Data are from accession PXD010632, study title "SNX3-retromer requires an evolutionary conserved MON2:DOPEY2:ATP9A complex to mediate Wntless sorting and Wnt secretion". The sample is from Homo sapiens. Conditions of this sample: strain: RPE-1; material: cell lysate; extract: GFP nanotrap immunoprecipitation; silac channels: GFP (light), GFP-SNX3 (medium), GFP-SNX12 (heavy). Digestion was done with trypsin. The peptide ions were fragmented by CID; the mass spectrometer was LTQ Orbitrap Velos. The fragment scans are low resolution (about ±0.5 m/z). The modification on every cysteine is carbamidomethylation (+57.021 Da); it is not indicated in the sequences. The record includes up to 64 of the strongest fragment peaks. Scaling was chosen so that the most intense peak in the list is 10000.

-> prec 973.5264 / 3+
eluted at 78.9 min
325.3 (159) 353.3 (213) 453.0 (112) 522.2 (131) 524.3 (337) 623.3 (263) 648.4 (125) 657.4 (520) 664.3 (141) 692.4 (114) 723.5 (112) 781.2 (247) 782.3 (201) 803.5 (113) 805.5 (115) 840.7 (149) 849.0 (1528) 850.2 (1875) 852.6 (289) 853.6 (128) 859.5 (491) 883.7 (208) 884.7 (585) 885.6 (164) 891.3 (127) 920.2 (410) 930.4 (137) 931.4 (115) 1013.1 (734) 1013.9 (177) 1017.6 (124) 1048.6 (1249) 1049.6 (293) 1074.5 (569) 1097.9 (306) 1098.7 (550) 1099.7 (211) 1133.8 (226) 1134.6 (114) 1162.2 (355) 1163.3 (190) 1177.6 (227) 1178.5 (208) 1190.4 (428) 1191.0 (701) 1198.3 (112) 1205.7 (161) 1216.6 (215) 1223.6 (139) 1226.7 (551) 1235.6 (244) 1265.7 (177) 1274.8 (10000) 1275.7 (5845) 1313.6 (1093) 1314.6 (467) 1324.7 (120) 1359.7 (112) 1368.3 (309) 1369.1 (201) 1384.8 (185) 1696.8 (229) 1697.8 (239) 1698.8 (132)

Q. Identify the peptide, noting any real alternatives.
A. {"LASVPAGGAVAVSAAPGSAAPAAGSAPAAAEEK(+8)K(+8)": 0.99}

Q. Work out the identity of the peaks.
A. 1274.8 y30(2+), 850.2 y30(3+), 849.0 y19(2+), 1048.6 y24(2+), 1313.6 y14, 1013.1 y23(2+), 884.7 y20(2+), 1074.5 y11, 657.4 y14(2+), 859.5 y8, 920.2 y21(2+), 1162.2 y27(2+), 1697.8 y19 13C, 1696.8 y19, 1216.6 y13, 353.3 b4-18

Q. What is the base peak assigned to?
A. mz=1274.8; ion=y30(2+); description=the last 30 residues (PAGGAVAVSAAPGSAAPAAGSAPAAAEEKK), charge 2+